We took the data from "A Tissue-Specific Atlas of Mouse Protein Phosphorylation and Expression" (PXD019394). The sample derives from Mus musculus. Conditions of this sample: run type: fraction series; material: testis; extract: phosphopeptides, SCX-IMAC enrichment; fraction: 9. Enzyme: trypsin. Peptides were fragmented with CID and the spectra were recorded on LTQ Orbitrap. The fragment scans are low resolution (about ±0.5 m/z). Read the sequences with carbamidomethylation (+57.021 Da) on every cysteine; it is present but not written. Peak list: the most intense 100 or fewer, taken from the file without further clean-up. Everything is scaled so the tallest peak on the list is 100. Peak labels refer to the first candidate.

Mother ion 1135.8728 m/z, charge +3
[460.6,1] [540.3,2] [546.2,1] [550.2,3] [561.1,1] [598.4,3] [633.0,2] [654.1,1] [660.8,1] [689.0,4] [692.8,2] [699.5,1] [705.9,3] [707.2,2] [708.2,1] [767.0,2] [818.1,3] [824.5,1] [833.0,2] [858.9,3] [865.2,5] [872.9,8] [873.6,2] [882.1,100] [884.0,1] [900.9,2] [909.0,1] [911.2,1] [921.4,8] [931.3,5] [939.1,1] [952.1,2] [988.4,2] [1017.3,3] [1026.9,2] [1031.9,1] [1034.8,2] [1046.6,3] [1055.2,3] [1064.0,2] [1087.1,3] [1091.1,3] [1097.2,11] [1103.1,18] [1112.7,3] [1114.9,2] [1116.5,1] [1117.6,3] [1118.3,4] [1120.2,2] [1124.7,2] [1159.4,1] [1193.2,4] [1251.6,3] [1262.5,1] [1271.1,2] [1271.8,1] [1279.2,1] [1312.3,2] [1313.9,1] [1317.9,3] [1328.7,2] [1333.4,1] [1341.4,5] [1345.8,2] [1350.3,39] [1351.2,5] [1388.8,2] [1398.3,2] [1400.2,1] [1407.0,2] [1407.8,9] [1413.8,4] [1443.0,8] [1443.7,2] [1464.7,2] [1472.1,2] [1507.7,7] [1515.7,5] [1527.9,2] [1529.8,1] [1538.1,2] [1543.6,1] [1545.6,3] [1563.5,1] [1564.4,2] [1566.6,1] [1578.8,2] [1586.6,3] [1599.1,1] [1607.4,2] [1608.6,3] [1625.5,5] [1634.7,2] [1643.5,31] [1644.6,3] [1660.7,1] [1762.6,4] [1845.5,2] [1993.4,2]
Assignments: y10 at 1124.7, y16 at 1762.6, y16++ at 882.1, y17++ at 931.3, y19++ at 1046.6, y20++ at 1120.2, y27++ at 1472.1, y28++ at 1515.7, b8 at 865.2, b15 at 1643.5, b29++ at 1586.6, y16-H2O++ at 872.9, b15-H3PO4 at 1545.6, b15-H2O at 1625.5, b18-H3PO4++ at 921.4, b27-H2O++ at 1464.7, p-H3PO4+++ at 1103.1, b15 isotope at 1644.6
First choice: AHS[Phospho]SSSLDSQSFVMVPPTDEVAQNLHTLISK (favoured, 65%); or AHSS[Phospho]SSLDSQSFVMVPPTDEVAQNLHTLISK (outside chance, 20%); or AHSSS[Phospho]SLDSQSFVMVPPTDEVAQNLHTLISK (outside chance, 10%); or AHSSSS[Phospho]LDSQSFVMVPPTDEVAQNLHTLISK (outside chance, 5%)
These differ only in where the modification sits.
Protein: Spatacsin (Spg11, Q3UHA3); Protein positions: 1940-1970; Observed mass: 3404.597 Da